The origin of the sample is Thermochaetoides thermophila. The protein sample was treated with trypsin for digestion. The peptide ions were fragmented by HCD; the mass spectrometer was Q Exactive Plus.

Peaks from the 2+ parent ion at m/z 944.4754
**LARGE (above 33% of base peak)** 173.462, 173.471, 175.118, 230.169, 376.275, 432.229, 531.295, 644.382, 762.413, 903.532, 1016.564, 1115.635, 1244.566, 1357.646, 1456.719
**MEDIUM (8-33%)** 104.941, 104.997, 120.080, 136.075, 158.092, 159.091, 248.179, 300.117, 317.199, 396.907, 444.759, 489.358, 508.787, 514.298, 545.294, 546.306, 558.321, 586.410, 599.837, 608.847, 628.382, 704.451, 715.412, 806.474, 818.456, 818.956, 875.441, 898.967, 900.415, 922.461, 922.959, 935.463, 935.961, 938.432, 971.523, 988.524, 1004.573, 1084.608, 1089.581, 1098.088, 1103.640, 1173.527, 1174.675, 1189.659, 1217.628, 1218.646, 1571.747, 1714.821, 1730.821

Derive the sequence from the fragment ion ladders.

The precursor appears at m/z 944.4754 with charge 2+; its neutral mass is 1886.936 Da.

Start at 19.018 (water plus a proton) and follow the y series from the C-terminus:
y1 175.118: +156.100 = R
y(n) 900.415: +725.297 = a gap that this step does not resolve
y(n) 1173.527: +273.112 = a gap consistent with C(+57.02) + L/I, or S + W
y(n) 1244.566: +71.039 = A
y(n) 1357.646: +113.080 = L/I
y(n) 1456.719: +99.073 = V
y(n) 1571.747: +115.028 = D
MH+ - last y ion: 316.20 = S with the terminal +229.16

b series read N-terminus first; origin at a proton (1.007):
b1 317.199: +316.192 = S with the terminal +229.16
b2 432.229: +115.030 = D
b3 531.295: +99.066 = V
b4 644.382: +113.087 = L/I
b5 715.412: +71.030 = A
b6 875.441: +160.029 = C(+57.02)
b7 988.524: +113.083 = L/I
b8 1089.581: +101.057 = T
b9 1217.628: +128.047 = Q

Across the two ladders, b 1217.628 to the complement of y 175.118: 496.20 = a gap that this step does not resolve

Combined: [+229.1629]-SDVLAC[+57.0215]LTQ[496.20 Da]R. These steps give only the mass of each gap. Read L as L or I.

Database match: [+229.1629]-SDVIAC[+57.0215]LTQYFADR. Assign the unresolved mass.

496.20: YFAD, 496.196 by calculation
Calculated mass 1886.940 Da; observed 1886.936 Da.

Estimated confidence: secure, 99%
Ions assigned:
432.23  b2
230.17  tag ion
175.12  y1
531.30  b3
644.38  b4
1456.72  y12
1357.65  y11
1244.57  y10
875.44  b6
935.96  parent-17^2+
1173.53  y9
715.41  b5
120.08  imm(F)
988.52  b7
1089.58  b8
317.20  b1
1217.63  b9
900.42  y7
136.08  imm(Y)
935.46  parent-18^2+
158.09  y1-17
1571.75  y13